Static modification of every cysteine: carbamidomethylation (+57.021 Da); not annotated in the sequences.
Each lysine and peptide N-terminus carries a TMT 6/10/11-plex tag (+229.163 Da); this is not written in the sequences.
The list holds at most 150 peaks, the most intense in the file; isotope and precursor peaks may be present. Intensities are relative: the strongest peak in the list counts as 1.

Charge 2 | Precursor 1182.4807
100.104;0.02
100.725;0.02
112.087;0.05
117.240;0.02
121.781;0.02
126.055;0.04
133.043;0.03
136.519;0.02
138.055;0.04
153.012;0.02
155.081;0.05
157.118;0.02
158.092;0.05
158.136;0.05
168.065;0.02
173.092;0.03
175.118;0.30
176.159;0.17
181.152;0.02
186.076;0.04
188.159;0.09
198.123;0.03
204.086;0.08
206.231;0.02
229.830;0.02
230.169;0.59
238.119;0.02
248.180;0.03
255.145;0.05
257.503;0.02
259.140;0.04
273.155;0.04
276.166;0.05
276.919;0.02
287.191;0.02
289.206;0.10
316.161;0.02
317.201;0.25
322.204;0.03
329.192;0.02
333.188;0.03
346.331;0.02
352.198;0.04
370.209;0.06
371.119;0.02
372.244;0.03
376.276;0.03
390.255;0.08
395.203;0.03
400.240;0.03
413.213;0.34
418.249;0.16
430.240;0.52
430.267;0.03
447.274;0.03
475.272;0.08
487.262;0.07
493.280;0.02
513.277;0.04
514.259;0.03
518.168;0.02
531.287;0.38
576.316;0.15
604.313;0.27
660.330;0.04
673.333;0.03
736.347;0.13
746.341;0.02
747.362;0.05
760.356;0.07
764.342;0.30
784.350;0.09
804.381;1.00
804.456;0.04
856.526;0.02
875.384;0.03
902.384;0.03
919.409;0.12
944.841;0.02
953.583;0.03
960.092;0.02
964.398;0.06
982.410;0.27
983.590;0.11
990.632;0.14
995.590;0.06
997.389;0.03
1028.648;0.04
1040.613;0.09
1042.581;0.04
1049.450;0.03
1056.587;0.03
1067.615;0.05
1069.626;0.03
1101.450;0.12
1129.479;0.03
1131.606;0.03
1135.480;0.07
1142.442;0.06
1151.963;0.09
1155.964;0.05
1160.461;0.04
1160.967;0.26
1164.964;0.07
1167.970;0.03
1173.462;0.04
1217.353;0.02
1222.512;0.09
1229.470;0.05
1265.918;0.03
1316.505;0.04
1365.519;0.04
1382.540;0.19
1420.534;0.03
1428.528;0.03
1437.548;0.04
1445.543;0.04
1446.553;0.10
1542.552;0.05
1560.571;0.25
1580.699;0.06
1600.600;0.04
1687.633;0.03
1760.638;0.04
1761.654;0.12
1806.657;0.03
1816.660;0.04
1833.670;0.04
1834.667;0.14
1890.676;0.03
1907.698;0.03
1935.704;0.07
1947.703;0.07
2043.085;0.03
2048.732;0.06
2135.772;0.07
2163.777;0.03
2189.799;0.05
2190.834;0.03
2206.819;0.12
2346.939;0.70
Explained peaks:
175.118,y1
276.166,y2
333.188,y3
430.240,y4
531.287,y5
660.330,y6
747.362,y7
804.381,y8
919.409,y9
1135.480,y11
1222.512,y12
1382.540,y13
1600.600,y14
1760.638,y15
317.201,b1
418.249,b2
475.272,b3
604.313,b4
764.342,b5
982.410,b6
1142.442,b7
1229.470,b8
1316.505,b9
1445.543,b10
1560.571,b11
1833.670,b14
158.092,y1-NH3
259.140,y2-NH3
316.161,y3-NH3
413.213,y4-NH3
513.277,y5-H2O
514.259,y5-NH3
902.384,y9-NH3
1365.519,y13-NH3
400.240,b2-H2O
964.398,b6-H2O
1542.552,b11-H2O
289.206,a1
390.255,a2
447.274,a3
576.316,a4
736.347,a5
1173.462,parent-H2O++
155.081,internal PG
112.087,immonium R-NH3
133.043,immonium C(cam)
230.169,intact tag
What it could be: {"STGECW(+31.99)CSSEDGSETPGTR": "90%"}
Theoretical neutral mass: 2362.9481 Da
Precursor error: -0.5 ppm
Intensity explained: 57%
Bonds covered: 18 of 18
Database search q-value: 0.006
Order taken from the database: none

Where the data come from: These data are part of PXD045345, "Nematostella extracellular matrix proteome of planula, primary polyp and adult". Source species: Nematostella vectensis. Sample details: material: decellularized mesoglea (extracellular matrix). Digestion: trypsin. Data acquired on Q Exactive.